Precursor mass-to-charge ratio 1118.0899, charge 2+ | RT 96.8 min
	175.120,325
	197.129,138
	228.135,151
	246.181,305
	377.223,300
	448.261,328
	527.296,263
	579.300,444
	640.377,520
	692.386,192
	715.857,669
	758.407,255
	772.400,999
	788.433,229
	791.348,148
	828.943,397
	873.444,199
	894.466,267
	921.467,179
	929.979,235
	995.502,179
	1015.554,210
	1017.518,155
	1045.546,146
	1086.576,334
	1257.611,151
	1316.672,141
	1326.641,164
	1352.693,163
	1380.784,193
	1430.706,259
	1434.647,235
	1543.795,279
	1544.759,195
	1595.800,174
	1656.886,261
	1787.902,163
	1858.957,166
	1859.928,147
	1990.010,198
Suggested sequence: IRQELPFMATENIIMAMVK (high)
Modifications: none; Explained intensity: 75%; Cleavages seen: 11 of 18; Neutral mass: 2234.165 Da
Marked peaks:
| m/z | ion |
|---|---|
| 228.135 | NI internal |
| 246.181 | y2 |
| 377.223 | y3 |
| 448.261 | y4 |
| 527.296 | b4 |
| 579.300 | y5 |
| 640.377 | b5 |
| 692.386 | y6 |
| 715.857 | b12^2 |
| 772.400 | b13^2 |
| 788.433 | y7-NH3 |
| 828.943 | b14^2 |
| 894.466 | b15^2 |
| 921.467 | b16-NH3^2 |
| 929.979 | b16^2 |
| 995.502 | b17^2 |
| 1015.554 | b8 |
| 1086.576 | b9 |
| 1316.672 | b11 |
| 1430.706 | b12 |
| 1543.795 | b13 |
| 1595.800 | y14 |
| 1656.886 | b14 |
| 1787.902 | b15 |
| 1858.957 | b16 |
| 1990.010 | b17 |

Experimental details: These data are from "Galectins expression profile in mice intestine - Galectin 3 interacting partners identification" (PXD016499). The sample derives from Mus musculus. The sample: strain: C57BL/6; material: jejunum enterocytes. Protease for the digest: trypsin. MS/MS fragmentation: HCD.